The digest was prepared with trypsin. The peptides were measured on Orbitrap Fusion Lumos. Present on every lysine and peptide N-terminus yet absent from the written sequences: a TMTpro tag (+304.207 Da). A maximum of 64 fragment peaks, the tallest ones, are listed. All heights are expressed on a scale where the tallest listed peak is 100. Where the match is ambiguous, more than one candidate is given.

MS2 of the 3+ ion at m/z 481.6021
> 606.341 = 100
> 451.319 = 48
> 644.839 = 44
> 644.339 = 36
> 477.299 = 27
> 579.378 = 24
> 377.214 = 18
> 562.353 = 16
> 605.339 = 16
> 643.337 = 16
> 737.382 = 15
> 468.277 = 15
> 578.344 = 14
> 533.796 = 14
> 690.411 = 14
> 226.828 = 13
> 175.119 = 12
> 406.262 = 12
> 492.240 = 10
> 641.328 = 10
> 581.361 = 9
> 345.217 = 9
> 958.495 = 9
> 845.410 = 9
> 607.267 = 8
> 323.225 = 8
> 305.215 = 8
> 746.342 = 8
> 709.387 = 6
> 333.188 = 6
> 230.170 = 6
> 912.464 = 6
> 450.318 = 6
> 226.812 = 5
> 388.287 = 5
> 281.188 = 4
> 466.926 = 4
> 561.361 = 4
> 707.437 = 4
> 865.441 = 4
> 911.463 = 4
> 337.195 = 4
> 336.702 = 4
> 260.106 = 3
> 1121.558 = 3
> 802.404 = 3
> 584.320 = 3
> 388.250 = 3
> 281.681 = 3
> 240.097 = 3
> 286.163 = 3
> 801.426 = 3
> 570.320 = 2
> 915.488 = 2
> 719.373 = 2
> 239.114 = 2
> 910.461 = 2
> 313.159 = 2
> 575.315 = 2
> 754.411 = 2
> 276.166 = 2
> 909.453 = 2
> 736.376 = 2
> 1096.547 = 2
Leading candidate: YIVRDDTTR
How sure: almost certain, 99%
Alternatives: nothing close
Modifications: only the fixed ones; Molecular formula: C56[13C]7H104N16[15N]2O20; Calculated monoisotopic mass: 1441.7850 Da; Share of listed intensity explained: 19%; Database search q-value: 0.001; Observed mass: 1441.784 Da
Labelled peaks:
> 606.341 = 100 "?"
> 451.319 = 48 "?"
> 644.839 = 44 "?"
> 644.339 = 36 "?"
> 477.299 = 27 "?"
> 579.378 = 24 "?"
> 377.214 = 18 "y3"
> 562.353 = 16 "?"
> 605.339 = 16 "?"
> 643.337 = 16 "?"
> 737.382 = 15 "?"
> 468.277 = 15 "b1"
> 578.344 = 14 "?"
> 533.796 = 14 "b6 2+"
> 690.411 = 14 "?"
> 226.828 = 13 "?"
> 175.119 = 12 "y1"
> 406.262 = 12 "?"
> 492.240 = 10 "y4"
> 641.328 = 10 "?"
> 581.361 = 9 "b2"
> 345.217 = 9 "?"
> 958.495 = 9 "y8-NH3"
> 845.410 = 9 "y7-NH3"
> 607.267 = 8 "y5"
> 323.225 = 8 "?"
> 305.215 = 8 "intact tag"
> 746.342 = 8 "y6-NH3"
> 709.387 = 6 "?"
> 333.188 = 6 "?"
> 230.170 = 6 "?"
> 912.464 = 6 "?"
> 450.318 = 6 "?"
> 226.812 = 5 "?"
> 388.287 = 5 "?"
> 281.188 = 4 "?"
> 466.926 = 4 "?"
> 561.361 = 4 "?"
> 707.437 = 4 "?"
> 865.441 = 4 "?"
> 911.463 = 4 "?"
> 337.195 = 4 "?"
> 336.702 = 4 "?"
> 260.106 = 3 "?"
> 1121.558 = 3 "?"
> 802.404 = 3 "?"
> 584.320 = 3 "b7 2+"
> 388.250 = 3 "?"
> 281.681 = 3 "?"
> 240.097 = 3 "?"
> 286.163 = 3 "?"
> 801.426 = 3 "?"
> 570.320 = 2 "?"
> 915.488 = 2 "?"
> 719.373 = 2 "?"
> 239.114 = 2 "?"
> 910.461 = 2 "?"
> 313.159 = 2 "?"
> 575.315 = 2 "b7-H2O 2+"
> 754.411 = 2 "?"
> 276.166 = 2 "y2"
> 909.453 = 2 "?"
> 736.376 = 2 "?"
> 1096.547 = 2 "?"